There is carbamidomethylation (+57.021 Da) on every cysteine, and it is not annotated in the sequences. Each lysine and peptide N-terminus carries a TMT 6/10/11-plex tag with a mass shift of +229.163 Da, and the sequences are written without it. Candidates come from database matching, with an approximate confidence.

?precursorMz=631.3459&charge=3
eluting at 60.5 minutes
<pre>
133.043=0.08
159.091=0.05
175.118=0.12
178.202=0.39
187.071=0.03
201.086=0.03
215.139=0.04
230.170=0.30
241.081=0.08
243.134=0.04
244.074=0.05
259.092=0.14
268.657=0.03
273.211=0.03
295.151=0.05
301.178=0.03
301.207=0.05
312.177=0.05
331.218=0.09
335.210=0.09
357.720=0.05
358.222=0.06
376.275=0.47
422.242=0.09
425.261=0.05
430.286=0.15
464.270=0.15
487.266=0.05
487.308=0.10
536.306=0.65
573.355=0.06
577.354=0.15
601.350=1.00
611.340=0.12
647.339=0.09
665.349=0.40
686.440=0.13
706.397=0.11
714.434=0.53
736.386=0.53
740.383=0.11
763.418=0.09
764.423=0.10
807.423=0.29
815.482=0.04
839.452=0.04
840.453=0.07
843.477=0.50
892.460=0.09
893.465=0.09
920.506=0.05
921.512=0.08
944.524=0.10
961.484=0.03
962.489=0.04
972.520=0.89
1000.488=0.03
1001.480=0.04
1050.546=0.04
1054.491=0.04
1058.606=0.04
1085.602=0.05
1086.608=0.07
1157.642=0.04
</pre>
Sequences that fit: {"TVGNIEELAAECK": "confident, 99%"}
Calculated monoisotopic mass: 1891.0127 Da
Error: +1.7 ppm
Matched intensity: 71%
Cleavages seen: 12 of 12
Source protein: Dehydrogenase/reductase SDR family member 11 (Dhrs11, Q3U0B3)
Residues: 44-56
Species: Mus musculus
Measured neutral mass: 1891.016 Da
Interpreted peaks: 133.043 immonium C(cam), 201.086 internal AE, 215.139 internal IE-28, 230.170 tag ion, 241.081 internal EE-18, 243.134 internal IE, 259.092 internal EE, 268.657 y2^2, 331.218 b1, 376.275 y1, 430.286 b2, 487.308 b3, 536.306 y2, 573.355 a4, 601.350 b4, 647.339 y3-18, 665.349 y3, 686.440 a5, 714.434 b5, 736.386 y4, 807.423 y5, 815.482 a6, 843.477 b6, 920.506 y6, 944.524 a7, 972.520 b7, 1085.602 b8
Probably co-isolated: AYLEGECVEWLHR (3+, m/z 630.98): 175.118 y1, 312.177 y2, 425.261 y3, 464.270 b2, 577.354 b3, 611.340 y4, 706.397 b4, 740.383 y5, 763.418 b5, 839.452 y6, 892.460 b6

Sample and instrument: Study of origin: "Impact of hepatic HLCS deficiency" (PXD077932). This one is from Mus musculus. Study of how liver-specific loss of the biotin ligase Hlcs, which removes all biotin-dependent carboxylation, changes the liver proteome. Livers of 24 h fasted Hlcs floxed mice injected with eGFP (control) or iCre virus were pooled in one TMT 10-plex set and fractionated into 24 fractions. The sample: run type: fraction series; material: liver; genotype: Hlcs floxed; time: 24 h fasted; tmt mix: eGFP-injected control and iCre-injected Hlcs liver knockout; fraction: 14. The proteins underwent trypsin digestion. Acquisition details: instrument Orbitrap Fusion Lumos, fragmentation HCD.